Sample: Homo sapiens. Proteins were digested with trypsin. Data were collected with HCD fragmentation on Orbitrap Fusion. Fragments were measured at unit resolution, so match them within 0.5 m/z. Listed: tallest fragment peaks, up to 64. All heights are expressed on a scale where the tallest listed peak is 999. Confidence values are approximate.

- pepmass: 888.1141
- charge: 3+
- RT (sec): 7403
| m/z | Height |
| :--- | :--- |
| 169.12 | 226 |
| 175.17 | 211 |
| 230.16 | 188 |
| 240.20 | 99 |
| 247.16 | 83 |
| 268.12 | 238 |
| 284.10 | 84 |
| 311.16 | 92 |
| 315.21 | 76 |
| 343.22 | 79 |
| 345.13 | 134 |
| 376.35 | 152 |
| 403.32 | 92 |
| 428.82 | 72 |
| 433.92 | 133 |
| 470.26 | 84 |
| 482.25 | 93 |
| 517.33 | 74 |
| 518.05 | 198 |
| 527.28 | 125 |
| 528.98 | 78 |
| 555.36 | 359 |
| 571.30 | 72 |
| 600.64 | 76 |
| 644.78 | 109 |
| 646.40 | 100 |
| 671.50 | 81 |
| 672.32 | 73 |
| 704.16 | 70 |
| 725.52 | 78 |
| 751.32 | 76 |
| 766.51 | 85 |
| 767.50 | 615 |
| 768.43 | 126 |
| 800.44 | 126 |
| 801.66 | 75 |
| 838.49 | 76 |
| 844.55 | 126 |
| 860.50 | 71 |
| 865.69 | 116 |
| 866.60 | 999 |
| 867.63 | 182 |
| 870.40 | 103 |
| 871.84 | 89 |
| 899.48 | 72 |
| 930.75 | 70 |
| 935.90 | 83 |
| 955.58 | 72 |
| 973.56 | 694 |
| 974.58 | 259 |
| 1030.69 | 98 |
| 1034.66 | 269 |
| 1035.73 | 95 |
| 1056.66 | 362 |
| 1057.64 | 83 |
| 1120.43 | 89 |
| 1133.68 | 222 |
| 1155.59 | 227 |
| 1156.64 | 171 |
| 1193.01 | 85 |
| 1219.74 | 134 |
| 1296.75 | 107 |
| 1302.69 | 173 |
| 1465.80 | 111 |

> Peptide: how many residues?
21 residues.

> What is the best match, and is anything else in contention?
[TMT6plex]-DPIPDVPAVYFVM[Oxidation]PTEENIDR, probability 99%

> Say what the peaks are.
y1	175.17
y3	403.32
y4	517.33
y5	646.40
y8	973.56
y9	1120.43
y10	1219.74
b1	345.13
b3	555.36
b5	767.50
b6	866.60
b6++	433.92
b8	1034.66
b8++	518.05
b9	1133.68
b10	1296.75
y8-H2O	955.58
a6	838.49
b5 M+1	768.43
b6 M+1	867.63
y8 M+1	974.58
b8 M+1	1035.73